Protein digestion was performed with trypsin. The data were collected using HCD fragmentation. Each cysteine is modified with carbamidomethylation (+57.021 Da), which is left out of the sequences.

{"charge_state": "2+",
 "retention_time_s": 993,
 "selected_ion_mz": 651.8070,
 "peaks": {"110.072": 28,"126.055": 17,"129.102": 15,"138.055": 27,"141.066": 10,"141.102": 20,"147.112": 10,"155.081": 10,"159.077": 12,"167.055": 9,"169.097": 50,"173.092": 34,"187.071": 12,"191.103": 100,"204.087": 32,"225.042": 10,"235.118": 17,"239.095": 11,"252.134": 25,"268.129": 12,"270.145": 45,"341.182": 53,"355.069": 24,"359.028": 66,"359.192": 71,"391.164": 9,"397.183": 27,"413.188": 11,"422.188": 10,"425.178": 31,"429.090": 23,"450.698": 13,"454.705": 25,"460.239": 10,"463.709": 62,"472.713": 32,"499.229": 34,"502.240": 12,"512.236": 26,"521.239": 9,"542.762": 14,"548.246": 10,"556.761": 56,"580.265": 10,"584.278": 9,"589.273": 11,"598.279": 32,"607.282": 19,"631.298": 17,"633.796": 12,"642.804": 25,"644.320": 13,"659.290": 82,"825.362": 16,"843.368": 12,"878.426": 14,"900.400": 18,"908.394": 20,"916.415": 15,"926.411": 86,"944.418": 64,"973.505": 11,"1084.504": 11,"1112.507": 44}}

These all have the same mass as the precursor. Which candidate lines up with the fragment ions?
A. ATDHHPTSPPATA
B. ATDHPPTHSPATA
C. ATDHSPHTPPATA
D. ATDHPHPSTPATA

D fits best.

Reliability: 99%
Matched peaks: 191.103 y2; 359.192 y4; 460.239 y5; 644.320 y7; 878.426 y9; 173.092 b2; 425.178 b4; 659.290 b6; 843.368 b8; 422.188 b8^2+; 944.418 b9; 472.713 b9^2+; 521.239 b10^2+; 1112.507 b11; 556.761 b11^2+; 607.282 b12^2+; 341.182 y4-18; 155.081 b2-18; 825.362 b8-18; 413.188 b8-18^2+; 926.411 b9-18; 463.709 b9-18^2+; 512.236 b10-18^2+; 598.279 b12-18^2+; 397.183 a4; 642.804 precursor-18^2+; 141.102 internal-PA-28; 169.097 internal-PA; 235.118 internal-HP; 252.134 internal-TPA-18; 270.145 internal-TPA; 110.072 Imm-H